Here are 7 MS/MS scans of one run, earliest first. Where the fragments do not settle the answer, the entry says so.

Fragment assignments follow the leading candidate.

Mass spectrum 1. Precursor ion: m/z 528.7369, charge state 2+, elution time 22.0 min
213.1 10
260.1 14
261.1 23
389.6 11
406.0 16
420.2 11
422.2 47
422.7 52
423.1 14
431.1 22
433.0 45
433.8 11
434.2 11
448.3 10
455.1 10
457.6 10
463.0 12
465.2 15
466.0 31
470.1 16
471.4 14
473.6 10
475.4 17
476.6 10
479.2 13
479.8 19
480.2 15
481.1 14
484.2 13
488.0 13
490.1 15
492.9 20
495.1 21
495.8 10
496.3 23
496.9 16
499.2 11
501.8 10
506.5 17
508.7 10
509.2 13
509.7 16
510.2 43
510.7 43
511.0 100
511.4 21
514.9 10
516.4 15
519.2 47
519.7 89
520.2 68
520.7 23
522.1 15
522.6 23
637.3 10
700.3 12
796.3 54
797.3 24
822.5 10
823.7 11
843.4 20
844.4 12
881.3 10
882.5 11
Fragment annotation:
- 261.1: b2
- 466.0: y4
- 519.7: prec-H2O 2+
- 796.3: y7
- 797.3: y7 13C
Top hit: LFSQDECSK, probability 25%

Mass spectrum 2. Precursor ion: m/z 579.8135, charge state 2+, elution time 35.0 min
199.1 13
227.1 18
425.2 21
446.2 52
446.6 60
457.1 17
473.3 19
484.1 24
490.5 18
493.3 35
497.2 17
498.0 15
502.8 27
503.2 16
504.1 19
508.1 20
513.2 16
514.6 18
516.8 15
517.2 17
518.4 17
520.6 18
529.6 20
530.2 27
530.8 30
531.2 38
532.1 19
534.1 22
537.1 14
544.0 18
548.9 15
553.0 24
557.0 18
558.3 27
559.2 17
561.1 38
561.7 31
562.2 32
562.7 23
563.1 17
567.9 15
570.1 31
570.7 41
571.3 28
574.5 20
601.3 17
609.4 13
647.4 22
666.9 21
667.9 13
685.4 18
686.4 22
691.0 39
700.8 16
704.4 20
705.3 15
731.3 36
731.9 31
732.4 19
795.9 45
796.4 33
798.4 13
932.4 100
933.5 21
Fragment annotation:
- 199.1: a2
- 227.1: b2
- 473.3: y4
- 558.3: b5
- 570.7: prec-H2O 2+
- 601.3: y5
- 686.4: b6
- 704.4: y6
- 932.4: y8
- 933.5: y8 13C
Top hit: LIDLCQPTQK, probability 40%

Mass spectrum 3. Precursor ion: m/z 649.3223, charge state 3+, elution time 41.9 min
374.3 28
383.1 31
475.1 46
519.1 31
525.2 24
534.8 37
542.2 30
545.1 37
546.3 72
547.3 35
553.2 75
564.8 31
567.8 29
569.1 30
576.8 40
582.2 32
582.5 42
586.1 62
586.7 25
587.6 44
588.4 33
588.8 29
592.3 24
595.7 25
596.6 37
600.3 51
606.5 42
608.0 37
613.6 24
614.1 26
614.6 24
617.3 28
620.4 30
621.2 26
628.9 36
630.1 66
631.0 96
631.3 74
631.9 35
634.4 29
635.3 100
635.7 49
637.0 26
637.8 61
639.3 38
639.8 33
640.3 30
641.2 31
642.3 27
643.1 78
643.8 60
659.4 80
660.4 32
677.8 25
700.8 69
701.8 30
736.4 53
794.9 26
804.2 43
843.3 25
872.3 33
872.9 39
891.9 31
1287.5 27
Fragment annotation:
- 374.3: y3
- 475.1: y4
- 546.3: y5
- 547.3: y5 13C
- 582.2: y11 2+ or y16 3+
- 659.4: y6
- 660.4: y6 13C
- 700.8: b13 2+
- 736.4: b14 2+
- 843.3: b16 2+ or a8
- 872.9: y16 2+
- 1287.5: b12
Top hit: VCIDSEHSSDTLLATLNK, probability 90%
Elemental formula: C81H136N22O31S; Explained intensity: 21%; Organism: Mus musculus

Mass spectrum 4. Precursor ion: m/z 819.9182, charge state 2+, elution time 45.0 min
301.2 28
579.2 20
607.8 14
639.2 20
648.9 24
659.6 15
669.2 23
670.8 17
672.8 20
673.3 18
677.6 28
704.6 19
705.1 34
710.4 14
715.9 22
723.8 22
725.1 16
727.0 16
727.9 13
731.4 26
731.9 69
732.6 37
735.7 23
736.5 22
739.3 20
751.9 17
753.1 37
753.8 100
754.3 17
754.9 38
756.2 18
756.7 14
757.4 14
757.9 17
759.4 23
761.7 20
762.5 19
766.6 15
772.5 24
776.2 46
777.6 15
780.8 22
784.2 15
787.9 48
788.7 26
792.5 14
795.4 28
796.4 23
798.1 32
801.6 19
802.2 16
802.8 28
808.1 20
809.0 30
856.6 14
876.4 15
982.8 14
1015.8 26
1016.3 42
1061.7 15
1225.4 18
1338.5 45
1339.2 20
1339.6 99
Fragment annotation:
- 301.2: y3
- 579.2: b6
- 672.8: y14 2+
- 856.6: y8
- 1225.4: b12
- 1338.5: b13
Top hit: FFAGGVCTTNVQIPGK, probability 35%

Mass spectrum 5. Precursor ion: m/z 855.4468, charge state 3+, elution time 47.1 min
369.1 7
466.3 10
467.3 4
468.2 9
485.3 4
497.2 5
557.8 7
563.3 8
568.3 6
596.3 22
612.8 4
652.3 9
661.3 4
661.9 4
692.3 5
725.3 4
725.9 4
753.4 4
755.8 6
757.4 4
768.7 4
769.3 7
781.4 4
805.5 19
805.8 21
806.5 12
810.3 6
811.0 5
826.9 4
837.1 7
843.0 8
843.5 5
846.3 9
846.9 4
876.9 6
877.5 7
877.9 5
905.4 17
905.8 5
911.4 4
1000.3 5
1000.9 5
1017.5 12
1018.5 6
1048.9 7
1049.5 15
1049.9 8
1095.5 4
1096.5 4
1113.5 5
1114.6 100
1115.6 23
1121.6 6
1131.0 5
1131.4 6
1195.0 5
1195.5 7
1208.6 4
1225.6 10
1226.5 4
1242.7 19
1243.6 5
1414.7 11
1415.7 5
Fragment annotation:
- 466.3: a4
- 563.3: b5-H2O
- 652.3: y12-H2O 2+
- 781.4: b7
- 1096.5: b11-NH3
- 1113.5: b11
- 1121.6: b21 2+
- 1208.6: b23 2+
Top hit: AERHSSLSSSAKPERHTPVSPSSK via the M+2 peak, probability 75%; or AARAPLPLPAGSSGGEPEGDAVAGFLR via the M+1 peak, probability 5%
More than one sequence is compatible with the scan.

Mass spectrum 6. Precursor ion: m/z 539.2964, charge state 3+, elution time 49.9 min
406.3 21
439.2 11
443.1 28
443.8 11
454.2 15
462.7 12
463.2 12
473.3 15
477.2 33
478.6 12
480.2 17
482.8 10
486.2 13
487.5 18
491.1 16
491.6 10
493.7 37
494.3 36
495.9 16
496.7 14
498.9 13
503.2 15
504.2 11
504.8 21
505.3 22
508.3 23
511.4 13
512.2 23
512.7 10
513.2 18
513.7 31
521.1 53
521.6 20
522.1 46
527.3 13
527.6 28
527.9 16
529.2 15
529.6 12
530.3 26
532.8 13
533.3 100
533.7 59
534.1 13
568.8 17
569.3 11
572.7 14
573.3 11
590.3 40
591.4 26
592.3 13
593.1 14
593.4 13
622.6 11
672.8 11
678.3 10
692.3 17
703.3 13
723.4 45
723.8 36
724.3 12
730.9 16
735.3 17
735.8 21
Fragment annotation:
- 477.2: y4
- 493.7: y9 2+
- 513.7: b11 2+
- 533.3: prec-H2O 3+
- 590.3: y5
- 703.3: y6
- 723.4: y14 2+
Top hit: AVTISGTPDAIIQCVK, probability 99%
Elemental formula: C70H122N18O23S; Explained intensity: 22%; Organism: Mus musculus

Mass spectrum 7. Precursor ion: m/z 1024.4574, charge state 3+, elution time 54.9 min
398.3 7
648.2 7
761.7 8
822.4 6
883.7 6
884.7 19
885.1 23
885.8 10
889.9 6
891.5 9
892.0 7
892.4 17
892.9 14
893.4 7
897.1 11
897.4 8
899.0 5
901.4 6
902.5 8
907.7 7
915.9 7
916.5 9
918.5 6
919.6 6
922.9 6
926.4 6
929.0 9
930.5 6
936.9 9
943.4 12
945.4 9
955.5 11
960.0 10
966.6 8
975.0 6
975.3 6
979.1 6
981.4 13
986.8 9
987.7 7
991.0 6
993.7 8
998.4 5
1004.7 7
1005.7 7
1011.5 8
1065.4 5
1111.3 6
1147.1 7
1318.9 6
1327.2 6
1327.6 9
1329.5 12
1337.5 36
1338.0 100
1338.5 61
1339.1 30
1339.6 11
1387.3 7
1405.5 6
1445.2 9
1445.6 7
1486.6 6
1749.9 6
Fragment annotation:
- 398.3: b4
- 822.4: b8-NH3
- 892.4: y22 3+
- 930.5: y15 2+
- 986.8: y25 3+ or y16-NH3 2+
- 1065.4: b10-H2O
- 1111.3: y9
- 1338.0: y22 2+
- 1387.3: y23 2+
Top hit: IANVPNTEEDEHFCDFVDNLTEYQTK, probability 60%

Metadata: Source species: Mus musculus. The study compares retinal proteomes of two mouse models of type 1 diabetic retinopathy, the genetic Ins2 Akita model and streptozotocin-induced diabetes, each against age-matched wild-type controls about 16 weeks after diabetes onset. Sample details: material: retina. Proteins were cut into peptides with trypsin. Spectra were acquired by CID fragmentation; the instrument was Orbitrap Eclipse. Expect fragment mass errors of up to 0.5 m/z.